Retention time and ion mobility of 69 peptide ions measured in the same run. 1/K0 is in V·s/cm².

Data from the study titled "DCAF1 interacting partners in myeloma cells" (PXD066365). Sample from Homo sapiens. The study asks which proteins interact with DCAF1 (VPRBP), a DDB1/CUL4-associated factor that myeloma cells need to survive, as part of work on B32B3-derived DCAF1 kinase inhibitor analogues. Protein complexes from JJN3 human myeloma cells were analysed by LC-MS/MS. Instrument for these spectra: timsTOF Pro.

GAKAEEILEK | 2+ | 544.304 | 35.8 min | 0.868
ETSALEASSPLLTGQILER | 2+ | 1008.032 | 95.5 min | 1.207
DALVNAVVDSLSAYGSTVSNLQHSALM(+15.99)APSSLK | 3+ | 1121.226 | 114.8 min | 1.162
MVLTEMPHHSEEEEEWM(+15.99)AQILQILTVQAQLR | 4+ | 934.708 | 114.2 min | 1.091
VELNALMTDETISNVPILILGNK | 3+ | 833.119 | 112.3 min | 1.051
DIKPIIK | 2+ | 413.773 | 34.7 min | 0.812
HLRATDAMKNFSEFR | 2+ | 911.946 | 90.8 min | 1.075
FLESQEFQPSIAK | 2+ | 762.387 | 74.7 min | 1.005
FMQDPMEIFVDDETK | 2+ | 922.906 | 102.7 min | 1.116
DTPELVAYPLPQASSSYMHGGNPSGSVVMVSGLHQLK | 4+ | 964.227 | 96.1 min | 1.152
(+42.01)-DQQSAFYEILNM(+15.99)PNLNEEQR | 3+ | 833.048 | 96.3 min | 0.917
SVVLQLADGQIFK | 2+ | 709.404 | 94.3 min | 1.001
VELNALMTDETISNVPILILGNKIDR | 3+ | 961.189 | 110.5 min | 1.159
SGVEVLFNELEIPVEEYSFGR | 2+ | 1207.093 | 114.1 min | 1.297
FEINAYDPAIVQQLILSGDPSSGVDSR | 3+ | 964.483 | 110.9 min | 1.061
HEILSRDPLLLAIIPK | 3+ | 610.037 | 95.3 min | 0.888
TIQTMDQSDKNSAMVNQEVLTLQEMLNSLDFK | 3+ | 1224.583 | 115.6 min | 1.144
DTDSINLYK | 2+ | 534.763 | 54.9 min | 0.833
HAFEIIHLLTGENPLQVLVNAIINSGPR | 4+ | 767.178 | 118.9 min | 1.030
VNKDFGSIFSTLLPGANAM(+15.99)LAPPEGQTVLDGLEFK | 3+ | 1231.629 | 112.9 min | 1.188
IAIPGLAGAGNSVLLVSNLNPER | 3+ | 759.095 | 106.0 min | 1.009
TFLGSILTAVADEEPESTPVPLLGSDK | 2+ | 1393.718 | 115.6 min | 1.399
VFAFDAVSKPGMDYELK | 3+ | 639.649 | 88.2 min | 0.870
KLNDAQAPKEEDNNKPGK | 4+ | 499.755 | 11.3 min | 0.790
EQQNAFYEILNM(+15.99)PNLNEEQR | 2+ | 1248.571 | 95.0 min | 1.269
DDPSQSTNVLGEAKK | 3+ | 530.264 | 43.5 min | 0.800
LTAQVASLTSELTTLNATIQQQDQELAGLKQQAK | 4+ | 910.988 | 109.1 min | 1.108
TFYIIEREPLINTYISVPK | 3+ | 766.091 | 99.6 min | 0.931
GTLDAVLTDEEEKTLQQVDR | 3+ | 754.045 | 94.1 min | 0.981
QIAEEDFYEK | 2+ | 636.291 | 56.8 min | 0.922
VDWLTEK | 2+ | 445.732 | 58.7 min | 0.772
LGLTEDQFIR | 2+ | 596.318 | 77.4 min | 0.901
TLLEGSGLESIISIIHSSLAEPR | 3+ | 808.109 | 115.0 min | 1.057
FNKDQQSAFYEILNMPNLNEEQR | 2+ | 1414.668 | 99.1 min | 1.377
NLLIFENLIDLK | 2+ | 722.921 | 111.7 min | 1.036
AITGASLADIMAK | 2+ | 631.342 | 83.5 min | 0.934
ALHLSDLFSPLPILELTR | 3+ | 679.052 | 113.9 min | 0.880
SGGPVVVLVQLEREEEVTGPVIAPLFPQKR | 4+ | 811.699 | 109.1 min | 1.083
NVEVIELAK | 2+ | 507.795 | 62.5 min | 0.841
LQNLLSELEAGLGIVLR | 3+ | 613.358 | 118.9 min | 0.903
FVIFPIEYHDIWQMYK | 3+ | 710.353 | 108.6 min | 0.899
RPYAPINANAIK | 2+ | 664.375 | 47.2 min | 0.955
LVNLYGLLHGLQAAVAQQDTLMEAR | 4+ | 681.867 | 114.6 min | 0.949
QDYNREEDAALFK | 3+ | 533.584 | 54.5 min | 0.796
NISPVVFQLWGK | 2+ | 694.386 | 100.5 min | 0.961
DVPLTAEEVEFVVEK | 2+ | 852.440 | 98.3 min | 1.069
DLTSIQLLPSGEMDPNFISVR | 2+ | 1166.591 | 108.8 min | 1.261
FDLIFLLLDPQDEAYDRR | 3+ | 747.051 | 113.5 min | 0.959
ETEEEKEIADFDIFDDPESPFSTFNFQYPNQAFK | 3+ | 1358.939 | 113.6 min | 1.164
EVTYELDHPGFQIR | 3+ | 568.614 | 75.5 min | 0.832
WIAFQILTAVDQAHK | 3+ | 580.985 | 102.2 min | 0.896
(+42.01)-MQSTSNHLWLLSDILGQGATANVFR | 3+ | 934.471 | 115.6 min | 1.060
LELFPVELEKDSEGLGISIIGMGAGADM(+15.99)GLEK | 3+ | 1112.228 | 112.9 min | 1.116
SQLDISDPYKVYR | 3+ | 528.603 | 68.6 min | 0.821
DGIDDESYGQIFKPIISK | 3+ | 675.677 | 93.6 min | 0.956
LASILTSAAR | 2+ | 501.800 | 57.2 min | 0.816
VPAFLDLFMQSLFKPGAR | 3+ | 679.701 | 115.7 min | 0.911
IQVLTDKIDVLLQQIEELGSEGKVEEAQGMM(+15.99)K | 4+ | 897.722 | 111.9 min | 1.079
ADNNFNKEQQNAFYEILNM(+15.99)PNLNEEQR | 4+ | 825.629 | 93.2 min | 0.933
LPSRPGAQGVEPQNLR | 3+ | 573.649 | 49.6 min | 0.805
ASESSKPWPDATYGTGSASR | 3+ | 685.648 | 50.8 min | 0.805
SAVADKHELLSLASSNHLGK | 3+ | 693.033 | 60.8 min | 0.968
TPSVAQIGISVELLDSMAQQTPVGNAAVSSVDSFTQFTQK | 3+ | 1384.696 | 118.7 min | 1.332
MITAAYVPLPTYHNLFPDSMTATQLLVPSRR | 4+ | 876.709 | 106.6 min | 1.048
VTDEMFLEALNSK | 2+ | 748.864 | 92.4 min | 1.008
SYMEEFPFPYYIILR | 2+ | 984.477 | 113.9 min | 1.159
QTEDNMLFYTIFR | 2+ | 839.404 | 106.4 min | 1.059
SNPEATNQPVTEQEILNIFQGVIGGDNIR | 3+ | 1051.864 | 115.8 min | 1.024
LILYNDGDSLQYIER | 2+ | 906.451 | 90.9 min | 1.100